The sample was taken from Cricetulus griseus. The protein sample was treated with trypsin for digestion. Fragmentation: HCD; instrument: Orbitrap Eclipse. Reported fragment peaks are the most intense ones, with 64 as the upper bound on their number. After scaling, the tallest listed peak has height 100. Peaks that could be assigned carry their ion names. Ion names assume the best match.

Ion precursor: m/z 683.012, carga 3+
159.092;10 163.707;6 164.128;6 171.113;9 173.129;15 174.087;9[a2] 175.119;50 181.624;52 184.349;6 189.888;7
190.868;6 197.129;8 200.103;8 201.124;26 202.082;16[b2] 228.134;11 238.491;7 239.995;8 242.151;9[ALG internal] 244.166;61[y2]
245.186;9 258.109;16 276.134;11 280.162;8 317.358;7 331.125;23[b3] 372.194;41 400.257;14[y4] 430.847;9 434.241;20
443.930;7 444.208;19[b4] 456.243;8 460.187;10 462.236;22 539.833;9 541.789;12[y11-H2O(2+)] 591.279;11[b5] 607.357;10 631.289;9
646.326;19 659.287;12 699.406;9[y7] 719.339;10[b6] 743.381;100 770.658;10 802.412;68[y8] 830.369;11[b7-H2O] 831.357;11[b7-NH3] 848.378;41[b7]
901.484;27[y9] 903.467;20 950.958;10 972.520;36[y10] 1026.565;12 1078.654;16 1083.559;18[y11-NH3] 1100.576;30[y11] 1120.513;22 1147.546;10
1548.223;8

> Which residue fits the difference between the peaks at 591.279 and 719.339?
The observed gap, 128.060, agrees with the residue mass of glutamine (Q), 128.059.

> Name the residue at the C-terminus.
Lysine (K)

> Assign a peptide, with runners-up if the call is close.
1. NSEIFQEVQAVCDALGVPK | high

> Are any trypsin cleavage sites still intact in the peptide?
None present.

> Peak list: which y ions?
y2, y4, y7, y8, y9, y10 and y11.

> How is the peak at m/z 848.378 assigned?
mz=848.378; ion=b7; description=the first 7 residues (NSEIFQE), charge 1+